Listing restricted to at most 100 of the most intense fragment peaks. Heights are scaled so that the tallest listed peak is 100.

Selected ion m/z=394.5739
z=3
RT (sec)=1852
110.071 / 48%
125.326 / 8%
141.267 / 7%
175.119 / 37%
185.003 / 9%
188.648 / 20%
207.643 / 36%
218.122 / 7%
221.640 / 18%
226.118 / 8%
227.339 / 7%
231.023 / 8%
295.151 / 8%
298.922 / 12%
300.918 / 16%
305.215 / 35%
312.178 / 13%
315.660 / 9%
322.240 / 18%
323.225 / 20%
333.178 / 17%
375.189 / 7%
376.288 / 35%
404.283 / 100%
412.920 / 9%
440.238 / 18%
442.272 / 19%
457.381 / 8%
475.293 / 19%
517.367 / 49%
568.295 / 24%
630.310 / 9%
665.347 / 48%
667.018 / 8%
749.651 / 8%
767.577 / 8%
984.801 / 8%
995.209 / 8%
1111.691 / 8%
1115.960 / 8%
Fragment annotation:
- y(1) +R, 175.119
- y(2) +H, 312.178
- y(3) +Q, 440.238
- y(4) +Q, 568.295
- y(5) +P, 665.347
- y(5)^2, 333.178
- b(1) +(tmtpro)-V, 404.283
- b(2) +L, 517.367
- y(2)-NH3, 295.151
- a(1), 376.288
- internal-PQ, 226.118
- H immonium, 110.071
- whole tag, 305.215
First choice: (tmtpro)-VLPQQHR (0.99)
Molecular formula: C46[13C]7H89N15[15N]2O13; Monoisotopic mass: 1180.7001 Da; Precursor mass error: -0.2 ppm; Explained intensity: 58%; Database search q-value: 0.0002; Measured neutral mass: 1180.700 Da; Residues the ladder does not order: none

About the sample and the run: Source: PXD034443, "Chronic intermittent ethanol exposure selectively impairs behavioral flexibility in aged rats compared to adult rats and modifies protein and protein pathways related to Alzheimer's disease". This sample is of Rattus norvegicus origin. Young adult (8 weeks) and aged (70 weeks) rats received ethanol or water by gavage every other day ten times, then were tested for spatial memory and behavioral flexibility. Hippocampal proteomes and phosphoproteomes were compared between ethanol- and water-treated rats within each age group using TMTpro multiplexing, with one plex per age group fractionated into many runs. Recorded for this sample: material: hippocampus; time: young adult (8 weeks old at start); tmt mix: ethanol gavage and water gavage rats; fraction: 7. Peptides were generated by digestion with trypsin. Measured on Q Exactive HF.